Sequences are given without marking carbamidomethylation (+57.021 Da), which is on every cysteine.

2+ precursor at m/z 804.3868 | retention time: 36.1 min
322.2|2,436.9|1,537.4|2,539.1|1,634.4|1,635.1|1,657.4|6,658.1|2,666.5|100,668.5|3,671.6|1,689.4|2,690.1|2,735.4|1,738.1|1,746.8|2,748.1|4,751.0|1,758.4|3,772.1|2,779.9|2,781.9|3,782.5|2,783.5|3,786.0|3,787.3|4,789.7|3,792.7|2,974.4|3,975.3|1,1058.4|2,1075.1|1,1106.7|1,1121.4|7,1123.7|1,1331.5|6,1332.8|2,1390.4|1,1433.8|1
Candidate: LYPIM[Oxidation]TDCLYFR
Assignment confidence: 99%
Other candidates: -
Molecular formula: C74H110N16O20S2
From protein: EF-hand domain-containing protein (Tb11.01.3960, Q382W6)
Location: 248-259
Organism: Trypanosoma brucei
Neutral mass: 1606.759 Da
Interpreted peaks:
322.2|2 ?,436.9|1 ?,537.4|2 ?,539.1|1 ?,634.4|1 ?,635.1|1 ?,657.4|6 y10-H2O++,658.1|2 ?,666.5|100 y10++,668.5|3 ?,671.6|1 ?,689.4|2 ?,690.1|2 ?,735.4|1 ?,738.1|1 ?,746.8|2 ?,748.1|4 y11++,751.0|1 ?,758.4|3 y5,772.1|2 ?,779.9|2 ?,781.9|3 ?,782.5|2 ?,783.5|3 ?,786.0|3 ?,787.3|4 ?,789.7|3 ?,792.7|2 ?,974.4|3 y7,975.3|1 y7 isotope,1058.4|2 ?,1075.1|1 ?,1106.7|1 ?,1121.4|7 y8,1123.7|1 ?,1331.5|6 y10,1332.8|2 ?,1390.4|1 ?,1433.8|1 ?

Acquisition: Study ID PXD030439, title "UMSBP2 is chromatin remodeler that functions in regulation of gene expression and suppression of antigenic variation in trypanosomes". Species: Trypanosoma brucei. Experimental condition: material: cell lysate; treatment: affinity pull-down with TbUMSBP2 bait; extract: high-salt eluate, SDS-PAGE gel band, tryptic digest. Digestion was done with trypsin. Which instrument and fragmentation? LTQ Orbitrap and CID. Fragment masses are of low resolution, good to about 0.5 m/z.